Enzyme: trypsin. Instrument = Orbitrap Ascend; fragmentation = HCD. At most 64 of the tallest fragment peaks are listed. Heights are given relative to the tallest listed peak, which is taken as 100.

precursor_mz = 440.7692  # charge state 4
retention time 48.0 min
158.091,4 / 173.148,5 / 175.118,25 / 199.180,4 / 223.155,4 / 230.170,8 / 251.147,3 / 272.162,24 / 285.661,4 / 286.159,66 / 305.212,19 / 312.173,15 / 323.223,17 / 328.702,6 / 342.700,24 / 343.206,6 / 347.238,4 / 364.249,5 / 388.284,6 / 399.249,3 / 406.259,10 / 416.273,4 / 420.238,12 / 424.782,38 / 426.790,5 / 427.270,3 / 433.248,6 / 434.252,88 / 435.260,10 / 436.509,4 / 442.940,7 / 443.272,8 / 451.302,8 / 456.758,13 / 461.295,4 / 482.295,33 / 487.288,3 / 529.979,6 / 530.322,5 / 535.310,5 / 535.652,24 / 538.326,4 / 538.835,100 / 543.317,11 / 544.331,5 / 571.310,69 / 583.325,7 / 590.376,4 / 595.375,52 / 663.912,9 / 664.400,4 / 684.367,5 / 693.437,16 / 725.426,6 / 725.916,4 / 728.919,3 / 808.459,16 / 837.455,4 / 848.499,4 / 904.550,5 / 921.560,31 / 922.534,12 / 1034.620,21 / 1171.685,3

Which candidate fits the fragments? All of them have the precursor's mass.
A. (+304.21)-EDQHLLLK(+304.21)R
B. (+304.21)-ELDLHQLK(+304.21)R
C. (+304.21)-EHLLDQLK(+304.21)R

Choose C, (+304.21)-EHLLDQLK(+304.21)R. Matching the b and y ions to the spectrum gives 4 for A, 6 for B and 13 for C.

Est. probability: 99%
Assignments: 175.118 = y1, 424.782 = y4(2+), 482.295 = y5(2+), 538.835 = y6(2+), 595.375 = y7(2+), 663.912 = y8(2+), 442.940 = y8(3+), 434.252 = b1, 571.310 = b2, 286.159 = b2(2+), 342.700 = b3(2+), 399.249 = b4(2+), 456.758 = b5(2+), 158.091 = y1-NH3, 416.273 = y4-NH3(2+), 530.322 = y6-NH3(2+), 406.259 = a1, 543.317 = a2, 436.509 = precursor-NH3(4+), 223.155 = internal-HL-CO, 251.147 = internal-HL, 305.212 = intact tag, 443.272 = y8(3+) isotope